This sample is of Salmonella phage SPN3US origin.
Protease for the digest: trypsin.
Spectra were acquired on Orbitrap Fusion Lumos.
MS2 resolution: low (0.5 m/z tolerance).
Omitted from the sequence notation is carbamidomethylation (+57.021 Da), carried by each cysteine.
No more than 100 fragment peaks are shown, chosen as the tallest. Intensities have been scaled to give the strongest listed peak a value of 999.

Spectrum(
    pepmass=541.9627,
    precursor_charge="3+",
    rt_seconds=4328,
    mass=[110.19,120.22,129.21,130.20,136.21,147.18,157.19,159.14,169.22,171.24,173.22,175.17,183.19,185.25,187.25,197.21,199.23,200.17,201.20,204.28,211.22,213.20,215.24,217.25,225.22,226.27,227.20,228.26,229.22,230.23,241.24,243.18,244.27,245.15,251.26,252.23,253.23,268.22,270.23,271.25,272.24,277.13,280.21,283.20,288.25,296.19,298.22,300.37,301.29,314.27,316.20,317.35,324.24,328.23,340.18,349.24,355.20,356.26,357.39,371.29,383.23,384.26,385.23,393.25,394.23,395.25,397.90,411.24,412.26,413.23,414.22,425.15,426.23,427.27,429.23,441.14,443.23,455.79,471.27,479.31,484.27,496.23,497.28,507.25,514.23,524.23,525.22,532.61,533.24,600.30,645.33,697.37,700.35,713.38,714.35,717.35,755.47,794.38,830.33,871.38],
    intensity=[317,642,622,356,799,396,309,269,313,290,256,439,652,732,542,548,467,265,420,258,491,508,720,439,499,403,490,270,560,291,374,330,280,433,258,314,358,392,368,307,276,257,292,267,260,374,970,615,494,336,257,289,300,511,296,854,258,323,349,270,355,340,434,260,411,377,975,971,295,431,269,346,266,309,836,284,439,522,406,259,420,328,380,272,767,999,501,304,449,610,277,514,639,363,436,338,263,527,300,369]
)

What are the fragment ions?
y1 +R 175.17; y3^2+ +VA 173.22; y6 +PGT 600.30; y7 +P 697.37; y7^2+ 349.24; y8 +P 794.38; y8^2+ 397.90; b3 +YDD 394.23; b4 +L 507.25; b6 +PL 717.35; b7 +L 830.33; y7-H2O^2+ 340.18

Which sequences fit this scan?
YDDLPLLPPPGTVAR
Match probability: 0.99

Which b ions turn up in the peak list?
b3, b4, b6 and b7.

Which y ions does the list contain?
y1, y3, y6, y7 and y8.